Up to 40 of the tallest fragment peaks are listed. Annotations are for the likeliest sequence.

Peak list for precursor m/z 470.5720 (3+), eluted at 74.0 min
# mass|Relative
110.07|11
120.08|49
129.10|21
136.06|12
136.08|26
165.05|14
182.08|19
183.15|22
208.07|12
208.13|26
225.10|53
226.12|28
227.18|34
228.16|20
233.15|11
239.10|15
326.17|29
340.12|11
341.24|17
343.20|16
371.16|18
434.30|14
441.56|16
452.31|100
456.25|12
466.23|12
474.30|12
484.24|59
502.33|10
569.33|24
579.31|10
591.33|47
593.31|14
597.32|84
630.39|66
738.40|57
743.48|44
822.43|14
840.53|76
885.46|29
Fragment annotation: immonium H (110.07), immonium F (120.08), b2 (225.10), y2 (233.15), b3 (340.12), y11³⁺ (441.56), y5 (591.33), y10²⁺ (593.31), y6 (738.40), y7 (885.46)
Interpretation: SHDGKFFARMTL
Certainty: secure, 99%
PTMs: none; Calculated monoisotopic mass: 1408.6922 Da; Mass error: +1.4 ppm; Intensity explained: 26%; Measured neutral mass: 1408.694 Da; Order taken from the database: G4-K5, A8-M10, T11-L12

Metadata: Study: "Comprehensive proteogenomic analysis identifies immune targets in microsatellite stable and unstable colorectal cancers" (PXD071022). organism=Homo sapiens. Sample details: material: primary tumor tissue (colon); clinical group: colorectal adenocarcinoma; extract: HLA class I peptides (W6/32 immunoprecipitation). Sample preparation did not include digestion with a protease. Acquisition was done on Orbitrap Ascend.